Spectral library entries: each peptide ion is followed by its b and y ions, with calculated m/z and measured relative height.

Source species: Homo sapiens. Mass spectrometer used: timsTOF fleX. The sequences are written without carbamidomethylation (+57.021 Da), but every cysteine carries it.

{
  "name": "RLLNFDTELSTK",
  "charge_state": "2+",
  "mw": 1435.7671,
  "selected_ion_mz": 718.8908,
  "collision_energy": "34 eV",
  "x": [335.193, 448.277, 678.367, 759.415, 989.505, 1102.589],
  "height": [965, 853, 752, 719, 528, 999],
  "ion": ["y3", "y4", "y6", "b6", "b8", "b9"]
}

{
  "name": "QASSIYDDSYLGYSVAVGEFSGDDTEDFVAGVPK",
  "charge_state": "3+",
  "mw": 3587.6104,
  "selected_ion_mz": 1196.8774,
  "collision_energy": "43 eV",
  "x": [244.166, 400.255, 471.293, 570.361, 792.365, 885.397, 934.931, 967.400, 970.450, 1063.500, 1130.464, 1173.542, 1177.573, 1230.084, 1243.548, 1292.600, 1349.622, 1463.633, 1551.691, 1583.722],
  "height": [740, 821, 429, 540, 999, 681, 363, 259, 474, 474, 385, 363, 377, 555, 348, 185, 385, 570, 200, 444],
  "ion": ["y2", "y4", "y5", "y6", "y15++", "y17++", "y18++", "b9", "y19++", "y21++", "b10", "y23++", "y11", "y24++", "b11", "y12", "y13", "b13", "y29++", "y15"]
}

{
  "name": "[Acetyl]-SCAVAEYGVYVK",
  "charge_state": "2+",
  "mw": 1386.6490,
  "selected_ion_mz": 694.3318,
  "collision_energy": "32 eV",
  "x": [290.081, 361.118, 409.245, 508.313, 531.223, 660.266, 728.398, 857.440, 928.477, 979.419, 1027.546, 1098.583, 1241.551],
  "height": [251, 437, 344, 399, 235, 339, 540, 366, 999, 377, 360, 628, 126],
  "ion": ["b2", "b3", "y3", "y4", "b5", "b6", "y6", "y7", "y8", "b9", "y9", "y10", "b11"]
}

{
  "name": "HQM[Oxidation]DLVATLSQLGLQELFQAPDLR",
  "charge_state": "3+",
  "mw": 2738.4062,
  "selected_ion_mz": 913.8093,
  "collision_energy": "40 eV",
  "x": [288.203, 403.230, 406.192, 456.716, 500.283, 513.258, 528.187, 556.774, 571.320, 608.820, 620.803, 641.271, 677.345, 693.872, 699.378, 705.856, 740.340, 762.398, 811.377, 826.427, 846.447, 857.960, 890.949, 912.424, 914.502, 947.491, 959.531, 1021.025, 1025.508, 1085.054, 1088.573, 1112.541, 1120.573, 1216.632, 1240.599, 1353.683, 1386.738, 1523.789],
  "height": [299, 483, 396, 364, 999, 874, 494, 239, 755, 353, 543, 315, 554, 386, 765, 793, 749, 505, 380, 576, 244, 364, 331, 168, 402, 494, 700, 125, 152, 299, 380, 570, 451, 168, 440, 271, 402, 255],
  "ion": ["y2", "y3", "b7++", "b8++", "y4", "b9++", "b4", "b10++", "y5", "y10++", "b11++", "b5", "b12++", "y12++", "y6", "b13++", "b6", "b14++", "b7", "b15++", "y7", "y15++", "b16++", "b8", "y16++", "b17++", "y8", "b18++", "b9", "b19++", "y9", "b10", "b20++", "y10", "b11", "b12", "y12", "b14"]
}

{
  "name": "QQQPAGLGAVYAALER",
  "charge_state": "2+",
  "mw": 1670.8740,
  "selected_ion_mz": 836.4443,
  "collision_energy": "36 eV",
  "x": [257.124, 385.183, 488.283, 553.273, 722.383, 723.378, 780.400, 949.510, 950.505, 1062.594, 1287.706],
  "height": [123, 715, 123, 370, 950, 925, 679, 999, 691, 493, 679],
  "ion": ["b2", "b3", "y4", "b5", "y6", "b7", "b8", "y9", "b10", "y10", "y13"]
}

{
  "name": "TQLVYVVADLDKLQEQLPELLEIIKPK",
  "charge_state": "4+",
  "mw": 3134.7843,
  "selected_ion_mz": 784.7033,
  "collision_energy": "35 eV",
  "x": [230.114, 244.166, 343.198, 372.261, 442.266, 485.345, 590.371, 598.429, 605.329, 704.398, 727.471, 803.466, 840.555, 922.494, 953.639, 989.530, 1027.562, 1131.651, 1148.625, 1167.170, 1179.735, 1216.704],
  "height": [416, 500, 553, 409, 734, 439, 620, 76, 394, 779, 522, 76, 575, 900, 265, 711, 553, 598, 371, 575, 999, 189],
  "ion": ["b2", "y2", "b3", "y3", "b4", "y4", "y10++", "y5", "b5", "b6", "y6", "b7", "y7", "b16++", "y8", "b9", "b18++", "y19++", "b20++", "y20++", "y10", "y21++"]
}